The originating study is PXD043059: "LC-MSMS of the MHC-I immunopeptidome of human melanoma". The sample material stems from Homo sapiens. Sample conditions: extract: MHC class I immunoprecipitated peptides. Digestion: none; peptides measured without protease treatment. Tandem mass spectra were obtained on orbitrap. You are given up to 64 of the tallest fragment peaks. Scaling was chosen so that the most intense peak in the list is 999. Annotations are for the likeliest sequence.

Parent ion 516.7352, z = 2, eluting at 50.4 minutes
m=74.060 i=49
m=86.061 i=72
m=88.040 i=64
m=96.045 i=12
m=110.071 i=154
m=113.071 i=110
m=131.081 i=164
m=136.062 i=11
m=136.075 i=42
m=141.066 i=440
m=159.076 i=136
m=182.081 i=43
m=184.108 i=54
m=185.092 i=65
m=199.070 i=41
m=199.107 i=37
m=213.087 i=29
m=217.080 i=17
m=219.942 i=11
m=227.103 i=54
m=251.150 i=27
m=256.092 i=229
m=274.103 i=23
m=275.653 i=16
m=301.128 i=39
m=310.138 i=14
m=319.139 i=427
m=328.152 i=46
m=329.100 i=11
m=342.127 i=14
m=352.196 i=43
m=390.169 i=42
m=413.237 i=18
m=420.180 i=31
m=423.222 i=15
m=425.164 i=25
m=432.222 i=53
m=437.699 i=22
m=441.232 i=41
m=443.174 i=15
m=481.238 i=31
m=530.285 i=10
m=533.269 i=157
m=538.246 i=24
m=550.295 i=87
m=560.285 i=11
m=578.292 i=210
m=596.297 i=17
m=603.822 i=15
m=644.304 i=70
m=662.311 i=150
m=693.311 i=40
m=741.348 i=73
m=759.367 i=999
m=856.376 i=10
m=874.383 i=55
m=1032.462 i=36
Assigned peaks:
182.08: y1
319.14: y2
432.22: y3
533.27: y4
662.31: y5
759.37: y6
874.38: y7
437.70: y7^2
159.08: b2
274.10: b3
301.13: y2-18
644.30: y5-18
741.35: y6-18
856.38: y7-18
141.07: b2-18
256.09: b3-18
131.08: a2
1032.46: parent
185.09: internal DP-28
199.07: internal TD-18
199.11: internal PE-28
213.09: internal DP
217.08: internal TD
227.10: internal PE
251.15: internal LH
310.14: internal PET-18
328.15: internal PET
342.13: internal DPE
352.20: internal TLH
441.23: internal PETL
443.17: internal TDPE
481.24: internal ETLH
578.29: internal PETLH
74.06: Imm-T
88.04: Imm-D
110.07: Imm-H
136.08: Imm-Y
Sequence: GTDPETLHY, very strong, 99%
Mods: none
Monoisotopic mass: 1031.4560 Da
Explained intensity: 87%
Backbone bonds with an ion: 7 of 8
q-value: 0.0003
Observed mass: 1031.456 Da
Order taken from the database: G1-T2